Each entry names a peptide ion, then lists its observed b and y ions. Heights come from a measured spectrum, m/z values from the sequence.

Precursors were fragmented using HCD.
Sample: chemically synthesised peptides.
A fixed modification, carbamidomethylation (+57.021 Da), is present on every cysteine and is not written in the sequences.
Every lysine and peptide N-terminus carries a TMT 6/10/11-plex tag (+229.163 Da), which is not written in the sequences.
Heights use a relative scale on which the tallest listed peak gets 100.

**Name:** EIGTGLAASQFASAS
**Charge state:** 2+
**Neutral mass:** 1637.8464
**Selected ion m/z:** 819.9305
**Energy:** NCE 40
|| mz || relative abundance || label ||
|| 106.050 || 2 || y1 ||
|| 177.087 || 4 || y2 ||
|| 264.119 || 1 || y3 ||
|| 359.213 || 25 || b1 ||
|| 472.297 || 15 || b2 ||
|| 529.318 || 9 || b3 ||
|| 630.366 || 15 || b4 ||
|| 687.387 || 100 || b5 ||
|| 800.472 || 88 || b6 ||
|| 871.509 || 57 || b7 ||
|| 942.546 || 21 || b8 ||
|| 1029.578 || 9 || b9 ||
|| 1157.636 || 6 || b10 ||
$$$$

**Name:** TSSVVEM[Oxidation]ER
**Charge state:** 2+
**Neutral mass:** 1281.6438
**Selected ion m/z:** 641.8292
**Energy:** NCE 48
|| mz || relative abundance || label ||
|| 175.119 || 100 || y1 ||
|| 304.162 || 26 || y2 ||
|| 331.218 || 25 || b1 ||
|| 418.250 || 23 || b2 ||
|| 451.197 || 2 || y3 ||
|| 505.282 || 81 || b3 ||
|| 604.350 || 98 || b4 ||
|| 703.419 || 44 || b5 ||
|| 832.461 || 24 || b6 ||
|| 979.497 || 2 || b7 ||
$$$$

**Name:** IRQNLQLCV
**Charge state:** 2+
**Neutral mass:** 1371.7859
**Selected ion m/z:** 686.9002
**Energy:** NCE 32
|| mz || relative abundance || label ||
|| 118.086 || 1 || y1 ||
|| 278.117 || 58 || y2 ||
|| 343.254 || 8 || b1 ||
|| 371.232 || 5 || b4^2+ ||
|| 391.201 || 12 || y3 ||
|| 427.774 || 11 || b5^2+ ||
|| 491.803 || 100 || b6^2+ ||
|| 499.355 || 5 || b2 ||
|| 519.260 || 3 || y4 ||
|| 548.345 || 68 || b7^2+ ||
|| 627.414 || 2 || b3 ||
|| 628.361 || 92 || b8^2+ ||
|| 741.457 || 6 || b4 ||
|| 854.541 || 10 || b5 ||
|| 982.600 || 31 || b6 ||
|| 1030.546 || 6 || y8 ||
|| 1095.684 || 18 || b7 ||
|| 1255.714 || 2 || b8 ||
$$$$

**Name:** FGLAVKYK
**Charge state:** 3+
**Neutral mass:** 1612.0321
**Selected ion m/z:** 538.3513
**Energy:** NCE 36
|| mz || relative abundance || label ||
|| 376.276 || 65 || y1 ||
|| 377.239 || 48 || b1 ||
|| 434.260 || 30 || b2 ||
|| 448.802 || 34 || y3^2+ ||
|| 498.336 || 28 || y4^2+ ||
|| 533.855 || 53 || y5^2+ ||
|| 537.857 || 69 || b6^2+ ||
|| 539.339 || 79 || y2 ||
|| 547.344 || 36 || b3 ||
|| 590.397 || 18 || y6^2+ ||
|| 618.381 || 52 || b4 ||
|| 618.908 || 100 || y7^2+ ||
|| 717.450 || 25 || b5 ||
|| 896.597 || 21 || y3 ||
|| 995.665 || 13 || y4 ||
$$$$

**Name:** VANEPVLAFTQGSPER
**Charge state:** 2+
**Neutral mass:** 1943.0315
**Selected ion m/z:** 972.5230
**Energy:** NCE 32
|| mz || relative abundance || label ||
|| 175.119 || 34 || y1 ||
|| 329.239 || 94 || b1 ||
|| 400.276 || 52 || b2 ||
|| 401.214 || 16 || y3 ||
|| 488.246 || 5 || y4 ||
|| 514.319 || 46 || b3 ||
|| 545.268 || 11 || y5 ||
|| 643.361 || 100 || b4 ||
|| 651.346 || 1 || y12^2+ ||
|| 673.326 || 7 || y6 ||
|| 740.414 || 9 || b5 ||
|| 774.374 || 9 || y7 ||
|| 839.482 || 24 || b6 ||
|| 921.442 || 13 || y8 ||
|| 952.567 || 20 || b7 ||
|| 992.480 || 16 || y9 ||
|| 1023.604 || 16 || b8 ||
|| 1105.564 || 12 || y10 ||
|| 1170.672 || 8 || b9 ||
|| 1204.632 || 4 || y11 ||
|| 1271.720 || 4 || b10 ||
|| 1301.685 || 61 || y12 ||
|| 1399.778 || 2 || b11 ||
|| 1430.727 || 9 || y13 ||
|| 1456.800 || 2 || b12 ||
|| 1543.832 || 4 || b13 ||
|| 1544.770 || 17 || y14 ||
|| 1615.807 || 25 || y15 ||
|| 1769.927 || 4 || b15 ||
$$$$

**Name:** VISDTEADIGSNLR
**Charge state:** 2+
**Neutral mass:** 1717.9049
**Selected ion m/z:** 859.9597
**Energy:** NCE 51
|| mz || relative abundance || label ||
|| 175.119 || 88 || y1 ||
|| 288.203 || 17 || y2 ||
|| 329.239 || 100 || b1 ||
|| 402.246 || 5 || y3 ||
|| 442.323 || 30 || b2 ||
|| 489.278 || 4 || y4 ||
|| 529.355 || 12 || b3 ||
|| 546.299 || 6 || y5 ||
|| 644.382 || 43 || b4 ||
|| 659.383 || 25 || y6 ||
|| 745.429 || 11 || b5 ||
|| 845.448 || 1 || y8 ||
|| 874.472 || 7 || b6 ||
|| 945.509 || 2 || b7 ||
|| 1060.536 || 7 || b8 ||
|| 1075.538 || 1 || y10 ||
$$$$

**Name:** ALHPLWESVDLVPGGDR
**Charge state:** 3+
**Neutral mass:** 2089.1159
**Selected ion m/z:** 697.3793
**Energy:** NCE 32
|| mz || relative abundance || label ||
|| 175.119 || 14 || y1 ||
|| 251.124 || 5 || y5^2+ ||
|| 276.179 || 24 || b3^2+ ||
|| 290.146 || 2 || y2 ||
|| 301.207 || 4 || b1 ||
|| 324.705 || 22 || b4^2+ ||
|| 381.247 || 52 || b5^2+ ||
|| 404.189 || 4 || y4 ||
|| 414.291 || 22 || b2 ||
|| 474.287 || 25 || b6^2+ ||
|| 501.242 || 77 || y5 ||
|| 538.808 || 50 || b7^2+ ||
|| 551.350 || 100 || b3 ||
|| 582.324 || 22 || b8^2+ ||
|| 600.310 || 20 || y6 ||
|| 631.858 || 4 || b9^2+ ||
|| 648.403 || 3 || b4 ||
|| 665.325 || 1 || y12^2+ ||
|| 689.372 || 63 || b10^2+ ||
|| 713.394 || 29 || y7 ||
|| 745.914 || 10 || b11^2+ ||
|| 761.487 || 18 || b5 ||
|| 770.394 || 3 || y14^2+ ||
|| 795.448 || 3 || b12^2+ ||
|| 828.421 || 40 || y8 ||
|| 927.489 || 14 || y9 ||
|| 947.566 || 2 || b6 ||
|| 1014.521 || 34 || y10 ||
|| 1076.609 || 1 || b7 ||
|| 1143.564 || 21 || y11 ||
|| 1329.643 || 24 || y12 ||
|| 1442.727 || 2 || y13 ||
$$$$

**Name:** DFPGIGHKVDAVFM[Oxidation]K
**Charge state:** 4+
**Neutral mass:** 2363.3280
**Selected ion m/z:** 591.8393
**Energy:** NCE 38
|| mz || relative abundance || label ||
|| 262.159 || 4 || y2^2+ ||
|| 335.693 || 8 || y3^2+ ||
|| 345.197 || 38 || b1 ||
|| 376.276 || 64 || y1 ||
|| 437.592 || 41 || b8^3+ ||
|| 470.615 || 13 || b9^3+ ||
|| 471.284 || 10 || y8^3+ ||
|| 477.256 || 23 || b7^2+ ||
|| 478.260 || 4 || y6^2+ ||
|| 492.266 || 51 || b2 ||
|| 508.957 || 100 || b10^3+ ||
|| 523.311 || 28 || y2 ||
|| 532.636 || 28 || b11^3+ ||
|| 565.659 || 5 || b12^3+ ||
|| 589.318 || 4 || b3 ||
|| 646.340 || 72 || b4 ||
|| 655.885 || 4 || b8^2+ ||
|| 670.380 || 19 || y3 ||
|| 759.424 || 18 || b5 ||
|| 762.932 || 12 || b10^2+ ||
|| 769.448 || 3 || y4 ||
|| 798.451 || 7 || b11^2+ ||
|| 816.445 || 34 || b6 ||
|| 840.485 || 2 || y5 ||
|| 847.985 || 2 || b12^2+ ||
|| 953.504 || 1 || b7 ||
|| 955.512 || 1 || y6 ||
$$$$

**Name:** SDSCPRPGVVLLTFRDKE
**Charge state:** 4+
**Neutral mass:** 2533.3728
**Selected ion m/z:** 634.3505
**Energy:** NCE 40
|| mz || relative abundance || label ||
|| 148.060 || 18 || y1 ||
|| 317.202 || 11 || b1 ||
|| 388.727 || 8 || y4^2+ ||
|| 432.229 || 100 || b2 ||
|| 466.727 || 43 || b6^2+ ||
|| 505.318 || 56 || y2 ||
|| 519.261 || 26 || b3 ||
|| 543.764 || 14 || b8^2+ ||
|| 569.327 || 12 || y7^2+ ||
|| 593.298 || 45 || b9^2+ ||
|| 619.370 || 22 || y14^3+ ||
|| 620.345 || 45 || y3 ||
|| 625.869 || 22 || y8^2+ ||
|| 639.019 || 17 || b15^3+ ||
|| 642.832 || 54 || b10^2+ ||
|| 675.403 || 19 || y9^2+ ||
|| 677.361 || 11 || b16^3+ ||
|| 679.292 || 58 || b4 ||
|| 699.374 || 64 || b11^2+ ||
|| 701.724 || 61 || y16^3+ ||
|| 724.937 || 13 || y10^2+ ||
|| 753.448 || 24 || y11^2+ ||
|| 755.916 || 18 || b12^2+ ||
|| 801.974 || 89 || y12^2+ ||
|| 806.440 || 17 || b13^2+ ||
$$$$